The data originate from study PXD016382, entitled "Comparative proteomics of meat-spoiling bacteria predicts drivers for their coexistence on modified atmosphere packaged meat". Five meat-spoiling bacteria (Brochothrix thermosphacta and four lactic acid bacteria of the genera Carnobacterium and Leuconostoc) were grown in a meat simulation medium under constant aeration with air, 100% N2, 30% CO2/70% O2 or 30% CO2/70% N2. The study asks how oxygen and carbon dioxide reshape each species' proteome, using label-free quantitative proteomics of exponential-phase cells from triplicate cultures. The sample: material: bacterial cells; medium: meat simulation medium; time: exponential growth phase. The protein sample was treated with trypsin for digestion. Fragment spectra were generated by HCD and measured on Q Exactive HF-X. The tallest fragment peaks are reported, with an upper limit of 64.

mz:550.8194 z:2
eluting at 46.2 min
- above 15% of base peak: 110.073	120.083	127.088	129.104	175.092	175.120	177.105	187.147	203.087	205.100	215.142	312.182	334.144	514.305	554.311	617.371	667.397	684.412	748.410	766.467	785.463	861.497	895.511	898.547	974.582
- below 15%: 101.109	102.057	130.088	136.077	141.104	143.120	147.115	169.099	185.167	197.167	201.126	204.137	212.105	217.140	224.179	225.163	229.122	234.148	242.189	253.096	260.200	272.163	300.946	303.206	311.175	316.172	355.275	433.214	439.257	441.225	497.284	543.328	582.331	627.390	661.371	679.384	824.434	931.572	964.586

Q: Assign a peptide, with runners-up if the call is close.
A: AMITGIPNVGK (99%)

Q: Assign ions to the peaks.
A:
ion	m/z
imm(K)	101.109
y(1)-H2O	129.104
y(1)-NH3	130.088
y(1)	147.115
a(2)	175.092
b(2)	203.087
y(2)	204.137
internal ITG	272.163
y(3)	303.206
internal PNV	311.175
b(3)	316.172
y(5)	514.305
y(6)	627.390
y(7)	684.412
y(8)	785.463
y(9)	898.547
Looks chimeric with: GFEVILEHR, 2+, precursor 550.31. Ions: y(1) 175.120, b(2) 205.100, y(2) 312.182, b(3) 334.144, b(4) 433.214, y(3) 441.225, y(4) 554.311, y(5) 667.397, y(6) 766.467, y(7) 895.511